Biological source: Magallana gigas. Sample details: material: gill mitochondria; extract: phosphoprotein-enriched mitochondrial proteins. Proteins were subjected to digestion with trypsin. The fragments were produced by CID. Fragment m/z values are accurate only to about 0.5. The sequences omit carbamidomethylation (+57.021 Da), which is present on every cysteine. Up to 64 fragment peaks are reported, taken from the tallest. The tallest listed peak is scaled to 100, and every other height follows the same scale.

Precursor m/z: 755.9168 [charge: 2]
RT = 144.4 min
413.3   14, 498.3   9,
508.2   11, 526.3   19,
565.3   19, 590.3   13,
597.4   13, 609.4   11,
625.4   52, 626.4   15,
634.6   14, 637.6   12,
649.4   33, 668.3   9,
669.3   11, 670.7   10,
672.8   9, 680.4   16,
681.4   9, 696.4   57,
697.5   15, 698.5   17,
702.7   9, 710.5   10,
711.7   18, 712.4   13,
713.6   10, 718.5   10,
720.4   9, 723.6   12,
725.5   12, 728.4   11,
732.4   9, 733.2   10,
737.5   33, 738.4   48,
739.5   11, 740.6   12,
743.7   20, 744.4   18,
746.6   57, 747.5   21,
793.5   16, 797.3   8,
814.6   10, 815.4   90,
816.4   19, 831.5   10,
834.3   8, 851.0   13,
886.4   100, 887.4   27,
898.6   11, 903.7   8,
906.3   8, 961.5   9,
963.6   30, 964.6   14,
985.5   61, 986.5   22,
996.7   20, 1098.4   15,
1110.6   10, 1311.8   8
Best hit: GLELLVAPNGWVDK - 99%
Molecular formula: C70H111N17O20 | Measured neutral mass: 1509.819 Da | Residues whose order the peaks leave open: G1-L4, N9-K14
Matched peaks: y7 815.4, y8 886.4, y9 985.5, b4 413.3, b5 526.3, b6 625.4, b7 696.4, b8 793.5, b5-H2O 508.2, a5 498.3, a6 597.4, precursor-H2O++ 746.6, b6 isotope 626.4, b7 isotope 697.5, y7 isotope 816.4, y8 isotope 887.4, y9 isotope 986.5